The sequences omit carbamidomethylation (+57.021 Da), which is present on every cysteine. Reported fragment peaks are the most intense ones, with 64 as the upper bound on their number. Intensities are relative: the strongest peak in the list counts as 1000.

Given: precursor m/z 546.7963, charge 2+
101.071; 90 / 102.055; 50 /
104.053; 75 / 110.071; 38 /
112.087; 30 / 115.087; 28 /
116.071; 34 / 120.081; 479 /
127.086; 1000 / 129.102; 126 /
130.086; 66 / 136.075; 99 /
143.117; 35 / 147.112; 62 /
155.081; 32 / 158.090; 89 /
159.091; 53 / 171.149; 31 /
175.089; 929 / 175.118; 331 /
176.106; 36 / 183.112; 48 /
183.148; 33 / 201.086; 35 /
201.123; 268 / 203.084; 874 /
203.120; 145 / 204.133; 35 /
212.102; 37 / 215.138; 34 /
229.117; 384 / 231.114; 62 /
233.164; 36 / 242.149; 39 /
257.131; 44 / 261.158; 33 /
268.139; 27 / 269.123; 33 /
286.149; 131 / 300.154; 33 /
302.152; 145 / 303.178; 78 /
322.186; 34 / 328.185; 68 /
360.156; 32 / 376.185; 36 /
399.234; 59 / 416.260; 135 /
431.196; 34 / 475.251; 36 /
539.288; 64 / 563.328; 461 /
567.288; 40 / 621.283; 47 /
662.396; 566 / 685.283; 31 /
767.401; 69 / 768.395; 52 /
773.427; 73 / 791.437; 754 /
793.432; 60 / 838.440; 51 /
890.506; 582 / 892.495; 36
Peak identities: 175.118 (y1 +R), 303.178 (y2 +Q), 416.260 (y3 +L), 563.328 (y4 +F), 662.396 (y5 +V), 791.437 (y6 +E), 890.506 (y7 +V), 203.084 (b2 +AM), 302.152 (b3 +V), 431.196 (b4 +E), 158.090 (y1-NH3), 286.149 (y2-NH3), 399.234 (y3-NH3), 773.427 (y6-H2O), 175.089 (a2), 201.123 (int. VE-CO), 203.120 (int. MV-CO), 229.117 (int. VE), 231.114 (int. MV), 233.164 (int. FL-CO), 242.149 (int. LQ), 261.158 (int. FL), 328.185 (int. VEV), 360.156 (int. MVE), 376.185 (int. EVF), 475.251 (int. VEVF), 101.071 (Q immonium), 102.055 (E immonium), 104.053 (M immonium), 112.087 (R-NH3 immonium), 120.081 (F immonium)
Top hit: AMVEVFLQR
Match probability: 0.99
Molecular formula: C49H81N13O13S; Monoisotopic mass: 1091.5798 Da; Precursor mass error: -1.6 ppm; Share of listed intensity explained: 74%; Observed mass: 1091.578 Da

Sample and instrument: Proteins were proteolysed with trypsin. Precursors were fragmented using HCD; instrument: Q Exactive HF.